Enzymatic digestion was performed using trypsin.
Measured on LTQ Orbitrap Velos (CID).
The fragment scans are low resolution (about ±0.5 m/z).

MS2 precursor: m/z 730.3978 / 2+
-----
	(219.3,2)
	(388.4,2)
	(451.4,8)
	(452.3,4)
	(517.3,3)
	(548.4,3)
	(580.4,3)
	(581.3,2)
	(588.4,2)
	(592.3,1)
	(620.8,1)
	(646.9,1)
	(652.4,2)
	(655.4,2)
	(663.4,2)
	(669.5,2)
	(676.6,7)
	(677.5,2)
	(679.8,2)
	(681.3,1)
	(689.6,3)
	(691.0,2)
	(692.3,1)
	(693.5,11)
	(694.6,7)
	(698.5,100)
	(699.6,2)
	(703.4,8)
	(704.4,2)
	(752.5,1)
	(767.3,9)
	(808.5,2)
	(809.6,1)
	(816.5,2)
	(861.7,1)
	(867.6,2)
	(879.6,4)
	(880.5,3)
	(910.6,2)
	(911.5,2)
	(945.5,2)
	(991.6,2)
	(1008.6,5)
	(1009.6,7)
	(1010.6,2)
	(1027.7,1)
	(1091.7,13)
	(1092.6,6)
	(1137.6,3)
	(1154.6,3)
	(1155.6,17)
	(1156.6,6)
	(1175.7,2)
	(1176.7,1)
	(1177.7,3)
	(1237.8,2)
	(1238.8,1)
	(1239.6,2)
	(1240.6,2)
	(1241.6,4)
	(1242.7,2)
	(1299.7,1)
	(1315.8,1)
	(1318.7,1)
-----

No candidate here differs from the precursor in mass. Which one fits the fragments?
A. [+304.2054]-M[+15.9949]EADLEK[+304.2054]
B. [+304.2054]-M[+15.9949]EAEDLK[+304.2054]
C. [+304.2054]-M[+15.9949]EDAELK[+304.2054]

A - [+304.2054]-M[+15.9949]EADLEK[+304.2054]. Compare the matched b and y ions: 12 for A, 9 for B and 8 for C.

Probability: 99%
Peaks accounted for: {"y3": 693.5, "b4": 767.3, "y1": 451.4, "b6": 1009.6, "y3 13C": 694.6, "y6": 1008.6, "b1": 452.3, "y5": 879.6, "b5": 880.5, "y2": 580.4, "b2": 581.3, "b3": 652.4, "b6 13C": 1010.6, "y4": 808.5, "y4 13C": 809.6}